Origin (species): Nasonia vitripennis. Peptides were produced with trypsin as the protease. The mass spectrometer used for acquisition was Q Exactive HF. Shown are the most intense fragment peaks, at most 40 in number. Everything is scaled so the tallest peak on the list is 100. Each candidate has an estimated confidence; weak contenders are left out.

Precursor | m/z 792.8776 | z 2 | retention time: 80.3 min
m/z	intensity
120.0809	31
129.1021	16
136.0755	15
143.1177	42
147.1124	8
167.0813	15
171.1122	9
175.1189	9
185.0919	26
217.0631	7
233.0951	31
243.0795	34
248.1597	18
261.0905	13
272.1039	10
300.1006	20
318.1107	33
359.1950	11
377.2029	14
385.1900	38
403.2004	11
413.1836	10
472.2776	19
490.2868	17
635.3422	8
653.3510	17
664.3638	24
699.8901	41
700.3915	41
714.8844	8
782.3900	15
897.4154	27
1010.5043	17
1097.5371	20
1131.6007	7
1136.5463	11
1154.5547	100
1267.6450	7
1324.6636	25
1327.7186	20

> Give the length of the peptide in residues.
It has 14 residues.

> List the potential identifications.
1. EMGIGSLDEYLETK (prob. 0.99)

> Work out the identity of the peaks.
129.1021: y1-18, 136.0755: Y immonium, 143.1177: internal GI-28, 147.1124: y1, 171.1122: internal GI, 233.0951: a2, 243.0795: b2-18, 248.1597: y2, 261.0905: b2, 300.1006: b3-18, 318.1107: b3, 359.1950: y3-18, 377.2029: y3, 413.1836: b4-18, 472.2776: y4-18, 490.2868: y4, 635.3422: y5-18, 653.3510: y5, 782.3900: y6, 897.4154: y7, 1010.5043: y8, 1097.5371: y9, 1136.5463: y10-18, 1154.5547: y10, 1267.6450: y11, 1324.6636: y12